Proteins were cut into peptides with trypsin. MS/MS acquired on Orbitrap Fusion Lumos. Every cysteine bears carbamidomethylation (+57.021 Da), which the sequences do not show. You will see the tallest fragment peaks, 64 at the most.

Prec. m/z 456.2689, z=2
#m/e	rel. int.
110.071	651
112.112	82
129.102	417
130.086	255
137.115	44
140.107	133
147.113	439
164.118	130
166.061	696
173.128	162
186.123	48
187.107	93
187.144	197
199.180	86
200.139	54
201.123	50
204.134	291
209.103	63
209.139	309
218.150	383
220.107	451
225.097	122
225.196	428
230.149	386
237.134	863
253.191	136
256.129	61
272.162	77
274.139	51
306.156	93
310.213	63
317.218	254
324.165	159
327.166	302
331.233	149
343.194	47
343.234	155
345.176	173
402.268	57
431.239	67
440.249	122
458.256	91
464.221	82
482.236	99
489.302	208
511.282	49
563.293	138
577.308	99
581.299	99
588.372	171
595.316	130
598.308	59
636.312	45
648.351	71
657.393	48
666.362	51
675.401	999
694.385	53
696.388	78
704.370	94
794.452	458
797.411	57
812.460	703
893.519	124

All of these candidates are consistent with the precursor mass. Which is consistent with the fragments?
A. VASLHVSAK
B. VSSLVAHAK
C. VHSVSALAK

Candidate C. Ion types: b and y; matched: 4 for A, 6 for B and 12 for C.

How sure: very high, 99%
Fragment matches: 110.071 [immonium H]; 129.102 [y1-H2O]; 130.086 [y1-NH3]; 147.113 [y1]; 187.107 [internal SV]; 200.139 [y2-H2O]; 201.123 [y2-NH3]; 209.139 [a2]; 218.150 [y2]; 225.097 [internal HS]; 237.134 [b2]; 256.129 [internal SVS-H2O]; 272.162 [internal SAL]; 274.139 [internal SVS]; 306.156 [b3-H2O]; 324.165 [b3]; 331.233 [y3]; 343.194 [internal SALA]; 345.176 [internal SVSA]; 402.268 [y4]; 489.302 [y5]; 563.293 [b6-H2O]; 581.299 [b6]; 588.372 [y6]; 657.393 [y7-H2O]; 675.401 [y7]; 694.385 [b7]; 794.452 [y8-H2O]; 812.460 [y8]